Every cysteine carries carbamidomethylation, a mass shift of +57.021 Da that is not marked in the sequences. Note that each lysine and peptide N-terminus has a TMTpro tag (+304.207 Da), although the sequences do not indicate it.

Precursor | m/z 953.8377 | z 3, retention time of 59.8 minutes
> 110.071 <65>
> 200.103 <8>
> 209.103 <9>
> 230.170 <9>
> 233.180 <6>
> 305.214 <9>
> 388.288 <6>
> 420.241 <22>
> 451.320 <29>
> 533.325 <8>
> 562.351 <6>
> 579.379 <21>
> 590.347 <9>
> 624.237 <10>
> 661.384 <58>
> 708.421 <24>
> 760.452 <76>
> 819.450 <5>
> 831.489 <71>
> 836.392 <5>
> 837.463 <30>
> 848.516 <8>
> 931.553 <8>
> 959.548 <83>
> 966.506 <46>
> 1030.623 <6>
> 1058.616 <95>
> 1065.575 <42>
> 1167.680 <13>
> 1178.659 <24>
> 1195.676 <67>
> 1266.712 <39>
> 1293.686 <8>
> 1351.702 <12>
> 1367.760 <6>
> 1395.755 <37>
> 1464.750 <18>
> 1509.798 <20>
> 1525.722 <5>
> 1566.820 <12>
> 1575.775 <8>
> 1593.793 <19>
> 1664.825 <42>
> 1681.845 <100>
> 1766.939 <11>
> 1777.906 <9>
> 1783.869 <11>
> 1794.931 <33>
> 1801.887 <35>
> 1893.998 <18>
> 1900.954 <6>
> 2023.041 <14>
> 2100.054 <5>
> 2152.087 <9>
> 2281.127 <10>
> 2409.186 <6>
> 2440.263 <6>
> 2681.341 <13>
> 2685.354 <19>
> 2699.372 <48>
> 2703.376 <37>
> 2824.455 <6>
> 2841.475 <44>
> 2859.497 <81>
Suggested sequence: DLGAVAQVHAENGDIVEEEQK (0.99)
Molecular formula: C110[13C]14H201N29[15N]4O43
Calculated monoisotopic mass: 2858.4907 Da
Precursor mass error: +0.2 ppm
Bond coverage: 20 of 20
Organism: Rattus norvegicus
Neutral mass: 2858.491 Da
Peak labels: b14 at 1681.845, b8 at 1058.616, b7 at 959.548, p at 2859.497, b5 at 760.452, b6 at 831.489, b9 at 1195.676, immonium H at 110.071, b4 at 661.384, y5 at 966.506, y6 at 1065.575, y12 at 1664.825, b10 at 1266.712, b11 at 1395.755, y13 at 1801.887, b15 at 1794.931, y4 at 837.463, y1 at 451.320, y7 at 1178.659, y3 at 708.421, b1 at 420.241, y2 at 579.379, b12 at 1509.798, y11 at 1593.793, b16 at 1893.998, y10 at 1464.750, b17 at 2023.041, a9 at 1167.680, b13 at 1566.820, y13-H2O at 1783.869, a15 at 1766.939, b19 at 2281.127, b3 at 590.347, b18 at 2152.087, HA internal at 209.103, intact tag at 305.214, b15-NH3 at 1777.906, y11-H2O at 1575.775, y8 at 1293.686, b2 at 533.325, AQ internal at 200.103, a7 at 931.553, a8 at 1030.623, y14 at 1900.954, b20 at 2409.186, a11 at 1367.760, y20 at 2440.263, a3 at 562.351, y16 at 2100.054, y4-H2O at 819.450

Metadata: This sample is of Rattus norvegicus origin. Sample details: material: hippocampus; time: aged (70 weeks old at start); tmt mix: ethanol gavage and water gavage rats; fraction: 13. The peptides come from proteins digested with trypsin. Note that the instrument was Q Exactive HF.